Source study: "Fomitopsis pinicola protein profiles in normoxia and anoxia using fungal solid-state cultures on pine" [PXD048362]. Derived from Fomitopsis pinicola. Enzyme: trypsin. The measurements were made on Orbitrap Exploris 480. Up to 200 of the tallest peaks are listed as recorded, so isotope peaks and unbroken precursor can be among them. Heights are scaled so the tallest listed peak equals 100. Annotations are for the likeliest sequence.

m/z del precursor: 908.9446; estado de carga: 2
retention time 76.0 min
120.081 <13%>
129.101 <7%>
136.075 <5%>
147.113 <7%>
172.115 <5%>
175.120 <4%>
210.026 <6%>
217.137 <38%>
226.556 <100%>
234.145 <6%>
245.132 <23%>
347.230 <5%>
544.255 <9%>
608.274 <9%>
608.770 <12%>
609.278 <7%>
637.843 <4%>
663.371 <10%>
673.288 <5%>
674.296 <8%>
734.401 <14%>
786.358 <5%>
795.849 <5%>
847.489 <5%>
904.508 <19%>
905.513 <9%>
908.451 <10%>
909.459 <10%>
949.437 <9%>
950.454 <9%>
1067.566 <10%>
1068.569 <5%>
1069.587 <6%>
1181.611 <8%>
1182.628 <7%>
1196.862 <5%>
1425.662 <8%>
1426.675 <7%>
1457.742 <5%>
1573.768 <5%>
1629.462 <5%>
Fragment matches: y1 = 147.113 | y3 = 347.230 | y6 = 663.371 | y7 = 734.401 | y8 = 847.489 | y9 = 904.508 | y10 = 1067.566 | y11 = 1181.611 | y13 = 1425.662 | b2 = 245.132 | y1-H2O = 129.101 | a2 = 217.137 | F immonium = 120.081 | Y immonium = 136.075 | y9 13C = 905.513 | y10 13C = 1068.569 | y13 13C = 1426.675
Ranking:
#1 MLFDENYGLASTQSLK: confident
Molecular formula: C80H125N19O27S; Intensity explained: 43%; Measured neutral mass: 1815.875 Da; Stretches of unproven order: M1-L2, D4-E5, S11-Q13, S14-L15